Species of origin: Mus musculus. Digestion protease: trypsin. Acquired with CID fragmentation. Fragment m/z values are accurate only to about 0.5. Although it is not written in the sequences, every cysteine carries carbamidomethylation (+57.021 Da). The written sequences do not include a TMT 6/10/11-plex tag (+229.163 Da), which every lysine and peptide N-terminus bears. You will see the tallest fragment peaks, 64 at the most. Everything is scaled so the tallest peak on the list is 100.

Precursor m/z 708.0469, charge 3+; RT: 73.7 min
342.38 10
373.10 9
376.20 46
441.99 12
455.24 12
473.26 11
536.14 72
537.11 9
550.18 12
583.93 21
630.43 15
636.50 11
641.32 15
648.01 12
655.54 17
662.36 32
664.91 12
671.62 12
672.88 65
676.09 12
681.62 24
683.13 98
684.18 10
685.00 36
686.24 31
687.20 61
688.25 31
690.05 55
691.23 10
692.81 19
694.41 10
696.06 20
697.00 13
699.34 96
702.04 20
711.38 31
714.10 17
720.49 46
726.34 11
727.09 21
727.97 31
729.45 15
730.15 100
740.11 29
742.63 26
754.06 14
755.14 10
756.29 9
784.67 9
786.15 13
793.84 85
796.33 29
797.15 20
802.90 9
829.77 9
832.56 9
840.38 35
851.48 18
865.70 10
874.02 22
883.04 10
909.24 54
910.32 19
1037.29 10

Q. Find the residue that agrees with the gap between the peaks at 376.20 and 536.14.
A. Peak-to-peak difference 159.94; matches cysteine (C) with carbamidomethylation, residue mass 160.03.

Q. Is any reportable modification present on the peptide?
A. None.

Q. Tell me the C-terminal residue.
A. Lysine, K.

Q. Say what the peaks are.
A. {"376.20": "y1", "473.26": "b2", "536.14": "y2", "537.11": "y2 M+1", "583.93": "b8²⁺", "641.32": "b9²⁺", "683.13": "y3 or b4", "685.00": "b10²⁺", "702.04": "parent-H2O³⁺", "711.38": "b11-H2O²⁺ or y10-H2O²⁺", "720.49": "y10²⁺ or b11²⁺", "754.06": "y4", "793.84": "b12²⁺", "796.33": "b5", "874.02": "b13²⁺", "909.24": "b6", "910.32": "b6 M+1"}

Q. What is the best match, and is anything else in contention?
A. {"NEPLLIQEDSAFCK": "secure"}